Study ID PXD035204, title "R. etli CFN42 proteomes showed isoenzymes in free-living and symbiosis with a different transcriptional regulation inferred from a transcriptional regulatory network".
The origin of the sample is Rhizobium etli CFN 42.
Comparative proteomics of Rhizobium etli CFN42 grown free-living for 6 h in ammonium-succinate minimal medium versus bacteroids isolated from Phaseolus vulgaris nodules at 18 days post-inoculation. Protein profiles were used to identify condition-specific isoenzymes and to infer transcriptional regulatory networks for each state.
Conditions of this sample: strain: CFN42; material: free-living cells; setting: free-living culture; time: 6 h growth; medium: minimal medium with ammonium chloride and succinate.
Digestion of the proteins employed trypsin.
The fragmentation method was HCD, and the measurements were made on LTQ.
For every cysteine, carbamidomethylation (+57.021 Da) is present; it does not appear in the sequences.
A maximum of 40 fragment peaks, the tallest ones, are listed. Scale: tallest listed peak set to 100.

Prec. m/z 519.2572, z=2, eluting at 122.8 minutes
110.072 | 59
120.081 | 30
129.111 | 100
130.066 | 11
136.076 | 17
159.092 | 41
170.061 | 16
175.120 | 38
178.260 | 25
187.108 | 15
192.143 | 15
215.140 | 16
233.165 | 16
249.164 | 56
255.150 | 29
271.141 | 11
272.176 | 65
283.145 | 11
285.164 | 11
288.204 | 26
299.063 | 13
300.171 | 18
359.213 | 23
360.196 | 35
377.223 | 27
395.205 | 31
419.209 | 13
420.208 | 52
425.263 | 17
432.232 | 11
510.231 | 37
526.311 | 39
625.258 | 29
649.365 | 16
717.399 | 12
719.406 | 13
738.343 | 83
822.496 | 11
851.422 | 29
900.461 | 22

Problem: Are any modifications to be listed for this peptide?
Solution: Yes, report deamidation on N5.

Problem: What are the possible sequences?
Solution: WLLDN(+0.98)GYR - almost certain, 99%

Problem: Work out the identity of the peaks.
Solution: Imm-Y (136.076) | Imm-W (159.092) | y1 (175.120) | a2 (272.176) | b2 (300.171) | y3 (395.205) | y4 (510.231) | y5 (625.258) | y6 (738.343) | y7 (851.422)

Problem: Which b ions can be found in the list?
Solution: b2.

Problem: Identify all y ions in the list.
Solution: y1, y3, y4, y5, y6 and y7.